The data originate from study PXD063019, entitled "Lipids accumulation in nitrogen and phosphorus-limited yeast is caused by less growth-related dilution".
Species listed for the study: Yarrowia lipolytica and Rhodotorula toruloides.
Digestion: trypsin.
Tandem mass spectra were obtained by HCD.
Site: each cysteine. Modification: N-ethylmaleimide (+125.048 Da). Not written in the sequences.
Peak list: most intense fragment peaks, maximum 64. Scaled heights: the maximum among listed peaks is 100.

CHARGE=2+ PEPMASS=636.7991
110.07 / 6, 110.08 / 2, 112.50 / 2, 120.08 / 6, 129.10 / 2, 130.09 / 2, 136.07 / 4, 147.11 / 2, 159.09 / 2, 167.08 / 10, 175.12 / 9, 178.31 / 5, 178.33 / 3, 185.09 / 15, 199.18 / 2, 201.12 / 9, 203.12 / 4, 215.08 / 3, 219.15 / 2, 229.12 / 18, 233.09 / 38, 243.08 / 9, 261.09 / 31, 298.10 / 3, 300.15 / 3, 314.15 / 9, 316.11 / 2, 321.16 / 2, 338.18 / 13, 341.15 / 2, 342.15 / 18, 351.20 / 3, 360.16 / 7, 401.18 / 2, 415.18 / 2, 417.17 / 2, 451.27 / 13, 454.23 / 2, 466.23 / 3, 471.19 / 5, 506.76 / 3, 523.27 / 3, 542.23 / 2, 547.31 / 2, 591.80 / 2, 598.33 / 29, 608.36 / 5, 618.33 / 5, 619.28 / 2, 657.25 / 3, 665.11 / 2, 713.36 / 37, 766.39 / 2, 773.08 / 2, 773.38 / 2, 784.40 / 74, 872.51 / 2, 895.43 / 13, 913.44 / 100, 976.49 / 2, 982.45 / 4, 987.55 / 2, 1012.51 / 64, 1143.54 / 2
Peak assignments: 120.08 is Imm-F; 136.07 is Imm-Y; 175.12 is y1+; 201.12 is int(VE-CO); 229.12 is int(VE); 233.09 is a2+; 243.08 is b2-H2O+; 261.09 is b2+; 298.10 is int(EAD-H2O); 300.15 is int(VEA); 316.11 is int(EAD); 321.16 is y2-NH3+; 338.18 is y2+; 342.15 is b3-H2O+; 360.16 is b3+; 451.27 is y3+; 471.19 is b4-H2O+; 506.76 is y8++; 542.23 is b5-H2O+; 598.33 is y4+; 657.25 is b6-H2O+; 713.36 is y5+; 766.39 is y6-H2O+; 784.40 is y6+; 895.43 is y7-H2O+; 913.44 is y7+; 1012.51 is y8+; 1143.54 is y9+
Plausible peptides:
* EMVEADFLYR [high]
Molecular formula: C57H85N13O18S
Bonds covered: 9 of 9
Measured neutral mass: 1271.584 Da